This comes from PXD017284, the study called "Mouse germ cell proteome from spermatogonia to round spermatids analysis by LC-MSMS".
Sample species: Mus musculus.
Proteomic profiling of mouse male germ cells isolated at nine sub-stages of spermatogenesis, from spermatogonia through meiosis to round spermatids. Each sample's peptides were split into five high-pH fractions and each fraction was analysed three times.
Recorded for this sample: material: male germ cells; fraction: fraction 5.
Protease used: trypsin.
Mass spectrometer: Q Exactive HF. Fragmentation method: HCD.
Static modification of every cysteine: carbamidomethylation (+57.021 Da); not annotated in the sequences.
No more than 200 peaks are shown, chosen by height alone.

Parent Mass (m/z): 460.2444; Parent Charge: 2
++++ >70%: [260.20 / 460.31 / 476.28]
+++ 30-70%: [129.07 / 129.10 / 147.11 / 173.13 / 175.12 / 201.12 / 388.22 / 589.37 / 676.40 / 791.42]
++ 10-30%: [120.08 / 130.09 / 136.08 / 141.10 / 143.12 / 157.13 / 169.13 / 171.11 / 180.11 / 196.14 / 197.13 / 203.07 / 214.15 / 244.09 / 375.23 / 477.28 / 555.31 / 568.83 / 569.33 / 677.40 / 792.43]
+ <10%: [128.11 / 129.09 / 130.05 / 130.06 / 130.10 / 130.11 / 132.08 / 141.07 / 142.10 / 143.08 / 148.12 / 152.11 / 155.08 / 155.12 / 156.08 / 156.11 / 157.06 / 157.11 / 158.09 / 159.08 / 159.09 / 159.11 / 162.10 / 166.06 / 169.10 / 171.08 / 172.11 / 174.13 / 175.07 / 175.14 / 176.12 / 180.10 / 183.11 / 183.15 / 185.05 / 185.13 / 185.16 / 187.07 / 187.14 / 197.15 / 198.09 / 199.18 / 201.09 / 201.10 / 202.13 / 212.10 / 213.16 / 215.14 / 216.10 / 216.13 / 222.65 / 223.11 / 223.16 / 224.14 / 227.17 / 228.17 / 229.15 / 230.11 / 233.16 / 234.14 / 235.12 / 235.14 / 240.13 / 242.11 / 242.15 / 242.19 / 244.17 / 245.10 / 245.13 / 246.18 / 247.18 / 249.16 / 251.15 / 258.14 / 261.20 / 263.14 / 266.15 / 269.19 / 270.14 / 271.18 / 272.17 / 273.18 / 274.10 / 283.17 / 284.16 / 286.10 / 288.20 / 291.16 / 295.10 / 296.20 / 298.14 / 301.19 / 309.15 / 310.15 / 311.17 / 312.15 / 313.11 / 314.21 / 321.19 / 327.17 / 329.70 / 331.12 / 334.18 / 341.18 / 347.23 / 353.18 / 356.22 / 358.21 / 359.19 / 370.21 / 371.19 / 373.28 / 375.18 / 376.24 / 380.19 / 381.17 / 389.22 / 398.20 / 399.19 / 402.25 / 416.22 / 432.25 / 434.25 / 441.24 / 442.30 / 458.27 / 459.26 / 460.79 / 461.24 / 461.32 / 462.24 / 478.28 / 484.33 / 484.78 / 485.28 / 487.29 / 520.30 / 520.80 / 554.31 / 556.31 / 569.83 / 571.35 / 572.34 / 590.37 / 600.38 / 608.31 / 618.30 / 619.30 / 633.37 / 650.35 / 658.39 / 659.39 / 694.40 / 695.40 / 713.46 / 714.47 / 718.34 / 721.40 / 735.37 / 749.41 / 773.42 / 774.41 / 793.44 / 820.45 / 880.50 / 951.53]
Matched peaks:
m/z 175.12: y1+
m/z 288.20: y2+
m/z 375.23: y3+
m/z 476.28: y4+
m/z 589.37: y5+
m/z 676.40: y6+
m/z 791.42: y7+
m/z 129.07: b2+
m/z 244.09: b3+
m/z 331.12: b4+
m/z 157.11: y1-H2O+
m/z 158.09: y1-NH3+
m/z 271.18: y2-NH3+
m/z 358.21: y3-NH3+
m/z 458.27: y4-H2O+
m/z 571.35: y5-H2O+
m/z 572.34: y5-NH3+
m/z 658.39: y6-H2O+
m/z 329.70: y6-H2O++
m/z 773.42: y7-H2O+
m/z 313.11: b4-H2O+
m/z 216.10: a3+
m/z 274.10: internal ADS
m/z 176.12: y1+ iso1
m/z 245.10: b3+ iso1
m/z 376.24: y3+ iso1
m/z 477.28: y4+ iso1
m/z 590.37: y5+ iso1
m/z 677.40: y6+ iso1
m/z 774.41: y7-H2O+ iso1
m/z 792.43: y7+ iso1
Likeliest peptide: GADSLTSLR, probability 0.99
Modified residues: none
Chemical formula: C37H66N12O15
Monoisotopic mass: 918.4771 Da
Bonds covered: 7 of 8
Order not fixed by the main ion series: G1-A2